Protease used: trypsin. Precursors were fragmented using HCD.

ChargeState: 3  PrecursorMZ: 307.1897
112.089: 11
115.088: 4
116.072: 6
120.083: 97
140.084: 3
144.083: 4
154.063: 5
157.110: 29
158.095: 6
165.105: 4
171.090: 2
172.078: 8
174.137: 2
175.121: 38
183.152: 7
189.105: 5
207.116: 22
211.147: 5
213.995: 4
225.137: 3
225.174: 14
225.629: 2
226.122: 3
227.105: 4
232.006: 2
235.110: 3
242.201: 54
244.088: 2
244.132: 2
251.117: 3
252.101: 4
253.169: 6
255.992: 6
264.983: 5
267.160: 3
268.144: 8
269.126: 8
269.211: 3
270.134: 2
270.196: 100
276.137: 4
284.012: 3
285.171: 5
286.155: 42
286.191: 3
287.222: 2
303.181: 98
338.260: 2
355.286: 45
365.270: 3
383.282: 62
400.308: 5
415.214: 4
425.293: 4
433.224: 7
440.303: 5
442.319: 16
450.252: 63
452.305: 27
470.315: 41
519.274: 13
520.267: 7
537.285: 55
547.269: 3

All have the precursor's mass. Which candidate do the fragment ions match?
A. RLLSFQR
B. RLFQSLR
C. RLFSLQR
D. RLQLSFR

A (RLLSFQR).

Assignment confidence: 98%
Explained peaks: 112.089 = imm R-NH3 | 120.083 = imm F | 157.110 = y1-H2O | 158.095 = y1-NH3 | 175.121 = y1 | 207.116 = int. SF-CO | 225.629 = y3²⁺ | 235.110 = int. SF | 242.201 = a2 | 253.169 = b2-NH3 | 270.196 = b2 | 276.137 = int. FQ | 285.171 = y2-H2O | 286.155 = y2-NH3 | 303.181 = y2 | 355.286 = a3 | 365.270 = b3-H2O | 383.282 = b3 | 433.224 = y3-NH3 | 442.319 = a4 | 450.252 = y3 | 452.305 = b4-H2O | 470.315 = b4 | 519.274 = y4-H2O | 537.285 = y4